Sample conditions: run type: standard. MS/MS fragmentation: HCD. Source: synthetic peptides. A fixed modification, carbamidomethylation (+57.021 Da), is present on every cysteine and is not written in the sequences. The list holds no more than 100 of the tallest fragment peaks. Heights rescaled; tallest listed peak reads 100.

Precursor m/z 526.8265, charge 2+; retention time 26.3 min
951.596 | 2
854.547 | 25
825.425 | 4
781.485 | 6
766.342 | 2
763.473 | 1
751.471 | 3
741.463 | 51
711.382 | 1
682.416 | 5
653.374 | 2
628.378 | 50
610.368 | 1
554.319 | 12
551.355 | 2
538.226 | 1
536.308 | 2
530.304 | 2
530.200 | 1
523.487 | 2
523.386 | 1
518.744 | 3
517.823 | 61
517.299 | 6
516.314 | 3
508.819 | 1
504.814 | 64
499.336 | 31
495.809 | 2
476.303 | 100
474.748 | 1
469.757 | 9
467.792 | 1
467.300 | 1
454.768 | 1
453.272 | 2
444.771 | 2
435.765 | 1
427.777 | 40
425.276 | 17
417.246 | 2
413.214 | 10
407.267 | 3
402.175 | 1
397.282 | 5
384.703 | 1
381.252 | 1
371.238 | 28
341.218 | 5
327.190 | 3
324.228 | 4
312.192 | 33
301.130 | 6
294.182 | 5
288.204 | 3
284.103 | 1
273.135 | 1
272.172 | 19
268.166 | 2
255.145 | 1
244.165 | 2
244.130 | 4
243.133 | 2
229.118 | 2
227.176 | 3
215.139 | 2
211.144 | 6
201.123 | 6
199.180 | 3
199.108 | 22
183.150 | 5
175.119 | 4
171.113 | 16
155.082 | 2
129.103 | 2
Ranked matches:
1. TPILEKVPR (very strong)
Modifications: none; Error: -0.5 ppm; Cleavages seen: 8 of 8; Measured neutral mass: 1051.638 Da; Order not fixed by the main ion series: none
Assignments: 171.11 a2, 175.12 y1, 183.15 int. PI-CO, 199.11 b2, 199.18 int. IL-CO, 211.14 int. PI, 215.14 int. LE-CO, 227.18 int. IL, 243.13 int. LE, 255.15 y2-NH3, 272.17 y2, 294.18 b3-H2O, 312.19 b3, 324.23 int. PIL, 371.24 y3, 397.28 a4, 407.27 b4-H2O, 425.28 b4, 427.78 y7^2+, 453.27 int. PILE, 467.30 y8-H2O^2+, 467.79 y8-NH3^2+, 476.30 y8^2+, 499.34 y4, 517.82 precursor-H2O^2+, 536.31 b5-H2O, 554.32 b5, 610.37 y5-H2O, 628.38 y5, 682.42 b6, 741.46 y6, 763.47 b7-H2O, 781.49 b7, 854.55 y7, 951.60 y8